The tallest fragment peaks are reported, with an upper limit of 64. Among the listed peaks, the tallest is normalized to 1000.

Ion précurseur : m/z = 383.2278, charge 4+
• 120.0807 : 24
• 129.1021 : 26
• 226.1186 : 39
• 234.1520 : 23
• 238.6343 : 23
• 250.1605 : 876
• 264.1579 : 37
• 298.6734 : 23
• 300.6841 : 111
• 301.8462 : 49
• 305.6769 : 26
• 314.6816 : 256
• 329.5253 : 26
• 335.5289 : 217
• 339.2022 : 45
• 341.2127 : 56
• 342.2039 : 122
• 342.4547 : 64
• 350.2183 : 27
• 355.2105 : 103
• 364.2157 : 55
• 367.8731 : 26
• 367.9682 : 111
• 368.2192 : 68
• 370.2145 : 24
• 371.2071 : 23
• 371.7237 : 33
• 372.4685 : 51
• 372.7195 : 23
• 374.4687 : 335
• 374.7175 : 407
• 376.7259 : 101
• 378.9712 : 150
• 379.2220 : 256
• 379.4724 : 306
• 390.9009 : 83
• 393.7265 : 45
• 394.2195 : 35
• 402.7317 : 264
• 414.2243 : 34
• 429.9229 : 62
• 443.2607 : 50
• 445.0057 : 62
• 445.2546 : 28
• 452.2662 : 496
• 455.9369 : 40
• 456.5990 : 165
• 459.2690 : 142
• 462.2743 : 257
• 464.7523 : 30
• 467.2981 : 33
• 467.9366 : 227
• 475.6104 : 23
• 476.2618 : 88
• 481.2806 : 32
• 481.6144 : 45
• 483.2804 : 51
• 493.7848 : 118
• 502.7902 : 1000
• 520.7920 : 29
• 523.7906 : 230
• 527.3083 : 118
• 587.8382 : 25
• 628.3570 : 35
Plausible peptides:
1. KNIKEIRTAPRGF (prob. 99%)
Mods: none; Precursor mass error: -1.1 ppm; Intensity explained: 25%; Bonds covered: 7 of 12; Protein's organism: Chlamydomonas reinhardtii; Precursor neutral mass: 1528.882 Da
Peak assignments:
y4	476.2618
y4^2+	238.6343
y7^2+	402.7317
y8^2+	459.2690
y9^2+	523.7906
y10^2+	587.8382
y11^3+	429.9229
y12^3+	467.9366
y7-18^2+	393.7265
b2-17	226.1186
b3-17	339.2022
b4-17	467.2981
b4-17^2+	234.1520
b5-17^2+	298.6734
prec-17^4+	378.9712
imm(F)	120.0807
prec-17^4+ isotope	379.2220
prec-17^4+ 2nd isotope	379.4724

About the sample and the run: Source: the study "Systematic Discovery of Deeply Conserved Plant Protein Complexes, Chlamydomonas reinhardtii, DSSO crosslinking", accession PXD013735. Taxon: Chlamydomonas reinhardtii. Conditions of this sample: run type: fraction series; strain: UTEX 90; material: whole-cell native extract; treatment: DSSO crosslinking (0.5 mM, 1 hour); extract: size exclusion chromatography fraction of native extract; fraction: SEC fraction 6. Proteins were proteolysed with chymotrypsin. Instrument and fragmentation method: Orbitrap Fusion Lumos, CID.